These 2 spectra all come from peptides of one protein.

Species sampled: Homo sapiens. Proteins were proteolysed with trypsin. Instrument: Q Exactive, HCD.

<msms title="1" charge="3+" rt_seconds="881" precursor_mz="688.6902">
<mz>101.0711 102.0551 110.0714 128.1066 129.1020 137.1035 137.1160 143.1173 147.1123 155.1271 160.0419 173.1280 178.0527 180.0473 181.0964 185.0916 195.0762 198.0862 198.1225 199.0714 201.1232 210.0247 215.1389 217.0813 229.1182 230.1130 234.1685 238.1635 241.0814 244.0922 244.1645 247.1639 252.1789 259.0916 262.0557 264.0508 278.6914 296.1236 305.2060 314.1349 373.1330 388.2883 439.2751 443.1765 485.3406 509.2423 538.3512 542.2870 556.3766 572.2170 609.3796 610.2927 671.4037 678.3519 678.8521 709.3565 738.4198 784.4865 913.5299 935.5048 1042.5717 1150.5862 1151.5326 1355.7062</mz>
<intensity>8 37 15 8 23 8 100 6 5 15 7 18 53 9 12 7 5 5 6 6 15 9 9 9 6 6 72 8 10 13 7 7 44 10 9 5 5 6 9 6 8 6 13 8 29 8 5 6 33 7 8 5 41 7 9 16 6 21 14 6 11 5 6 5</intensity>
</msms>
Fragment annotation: 155.1271 y1, 252.1789 y2, 388.2883 y3, 485.3406 y4, 556.3766 y5, 278.6914 y5²⁺, 671.4037 y6, 784.4865 y7, 913.5299 y8, 1042.5717 y9, 1355.7062 y12, 678.3519 y12²⁺, 201.1232 b2, 709.3565 b6, 1151.5326 b10, 137.1160 y1-H2O, 234.1685 y2-H2O, 173.1280 a2, 296.1236 internal EPS-H2O, 305.2060 internal APK[Label:13C(6)15N(2)], 314.1349 internal EPS, 373.1330 internal NEE, 443.1765 internal EEPS, 509.2423 internal K[Label:13C(6)15N(2)]NEE, 572.2170 internal PSEEE, 102.0551 immonium E, 678.8521 y12²⁺ M+1
Shortlist:
  VTK[Label:13C(6)15N(2)]NEEPSEEEIDAPK[Label:13C(6)15N(2)]PK[Label:13C(6)15N(2)], 99%

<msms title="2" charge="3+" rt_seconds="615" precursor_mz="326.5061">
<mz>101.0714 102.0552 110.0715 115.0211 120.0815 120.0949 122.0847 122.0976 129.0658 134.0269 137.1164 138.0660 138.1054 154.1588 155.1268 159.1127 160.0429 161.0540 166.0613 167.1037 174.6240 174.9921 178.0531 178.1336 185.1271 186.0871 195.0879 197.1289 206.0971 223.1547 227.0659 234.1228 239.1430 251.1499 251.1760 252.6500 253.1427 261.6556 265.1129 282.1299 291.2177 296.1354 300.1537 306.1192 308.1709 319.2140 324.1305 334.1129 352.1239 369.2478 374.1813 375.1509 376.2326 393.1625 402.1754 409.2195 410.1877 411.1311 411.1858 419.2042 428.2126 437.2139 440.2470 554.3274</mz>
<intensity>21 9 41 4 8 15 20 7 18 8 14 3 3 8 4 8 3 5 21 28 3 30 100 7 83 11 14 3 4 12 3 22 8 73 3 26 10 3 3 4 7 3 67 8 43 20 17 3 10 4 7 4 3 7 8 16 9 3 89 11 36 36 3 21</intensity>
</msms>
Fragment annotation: 185.1271 y1, 300.1537 y2, 428.2126 y3, 251.1499 b2, 308.1709 b3, 437.2139 b4, 411.1858 y3-NH3, 206.0971 y3-NH3²⁺, 419.2042 b4-H2O, 223.1547 a2, 409.2195 a4, 195.0879 internal HG, 306.1192 internal HGE-H2O, 324.1305 internal HGE, 101.0714 immonium Q, 102.0552 immonium E, 110.0715 immonium H
Shortlist:
  LHGELQDR[Label:13C(6)15N(4)], 99%

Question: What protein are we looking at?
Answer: Nucleolar RNA helicase 2 (DDX21, Q9NR30).

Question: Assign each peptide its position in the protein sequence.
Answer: VTKNEEPSEEEIDAPKPK (114-131), LHGELQDR (248-255).

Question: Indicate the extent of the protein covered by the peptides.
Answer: A total of 26 of 783 residues (3%).